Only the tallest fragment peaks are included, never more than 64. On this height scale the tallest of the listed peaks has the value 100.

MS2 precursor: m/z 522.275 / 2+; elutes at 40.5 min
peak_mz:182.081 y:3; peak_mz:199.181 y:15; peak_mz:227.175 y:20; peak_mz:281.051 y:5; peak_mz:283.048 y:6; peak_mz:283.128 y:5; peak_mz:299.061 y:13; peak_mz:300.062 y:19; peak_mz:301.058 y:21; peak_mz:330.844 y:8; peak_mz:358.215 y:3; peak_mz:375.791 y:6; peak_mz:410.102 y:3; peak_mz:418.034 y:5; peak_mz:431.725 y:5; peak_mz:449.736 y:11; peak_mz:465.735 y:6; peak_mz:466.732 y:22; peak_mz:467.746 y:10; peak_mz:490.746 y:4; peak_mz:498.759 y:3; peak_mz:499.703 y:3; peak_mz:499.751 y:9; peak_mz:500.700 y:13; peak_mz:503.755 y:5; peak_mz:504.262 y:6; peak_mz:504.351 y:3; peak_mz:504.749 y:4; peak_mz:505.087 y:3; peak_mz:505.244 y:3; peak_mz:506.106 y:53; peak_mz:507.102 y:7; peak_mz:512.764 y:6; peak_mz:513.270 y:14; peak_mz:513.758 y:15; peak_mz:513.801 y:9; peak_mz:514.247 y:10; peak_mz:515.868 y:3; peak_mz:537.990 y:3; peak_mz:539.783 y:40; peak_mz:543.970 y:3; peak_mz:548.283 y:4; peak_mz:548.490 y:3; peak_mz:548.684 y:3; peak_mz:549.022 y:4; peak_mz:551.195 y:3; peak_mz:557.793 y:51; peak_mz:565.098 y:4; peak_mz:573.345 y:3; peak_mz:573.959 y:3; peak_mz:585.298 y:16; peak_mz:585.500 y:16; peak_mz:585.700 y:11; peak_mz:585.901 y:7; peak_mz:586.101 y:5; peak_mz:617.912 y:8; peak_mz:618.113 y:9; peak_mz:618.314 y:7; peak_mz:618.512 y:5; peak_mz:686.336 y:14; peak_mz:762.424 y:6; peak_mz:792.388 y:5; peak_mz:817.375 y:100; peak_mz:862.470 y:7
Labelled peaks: y_1 (182.081) | y_2 (283.128) | y_6 (686.336) | y_7 (817.375) | y_8^2 (465.735) | b_2 (227.175) | b_3 (358.215) | b_5 (573.345) | b_8 (862.470) | a_2 (199.181) | precursor-18^2 (513.270) | precursor-17^2 (513.758)
Possible peptides:
* IIMSKSTTY	0.99
PTMs: none
Bond coverage: 6 of 8
Source protein: Sister chromatid cohesion protein PDS5 homolog B (PDS5B, Q9NTI5)
Position in protein: 1075-1083
Residues whose order the peaks leave open: S4-K5, S6-T7

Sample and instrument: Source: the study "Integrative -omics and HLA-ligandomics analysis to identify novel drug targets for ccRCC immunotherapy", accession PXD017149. The specimen is from Homo sapiens. Experimental condition: material: tumor tissue; clinical group: clear cell renal cell carcinoma; extract: HLA class I peptides (W6/32 immunoprecipitation). Data were acquired on peptides that had not been treated with a protease. Peptides were fragmented with CID and the spectra were recorded on LTQ Orbitrap.